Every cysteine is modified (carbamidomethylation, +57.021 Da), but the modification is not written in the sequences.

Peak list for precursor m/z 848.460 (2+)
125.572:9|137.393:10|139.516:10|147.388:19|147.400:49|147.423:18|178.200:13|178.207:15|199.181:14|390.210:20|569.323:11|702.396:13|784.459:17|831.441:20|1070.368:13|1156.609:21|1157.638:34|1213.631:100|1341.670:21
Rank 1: LLQQGPTQQAAAVSQR
Reliability: 0.90
Elemental formula: C71H122N24O24; Calculated mass: 1694.9064 Da; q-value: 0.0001; Measured neutral mass: 1694.905 Da; Order not fixed by the main ion series: L1-Q4, P6-Q9, A10-V13, S14-R16
Matched peaks: 390.210 y3; 702.396 y7; 1156.609 y11; 1213.631 y12; 199.181 a2

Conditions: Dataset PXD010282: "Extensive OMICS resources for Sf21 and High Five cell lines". Species in the dataset: Spodoptera frugiperda and Trichoplusia ni. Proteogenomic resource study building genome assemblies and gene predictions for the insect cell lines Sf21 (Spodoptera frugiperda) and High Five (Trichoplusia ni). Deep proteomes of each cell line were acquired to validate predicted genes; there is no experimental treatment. The sample: strain: High Five; material: cells; extract: tryptic peptides, high pH reversed-phase prefractionated; method: MaxQuant Andromeda peak list, HCD FTMS. Digestion protease: trypsin. Charge deconvolution was applied to those fragments whose charge was readable.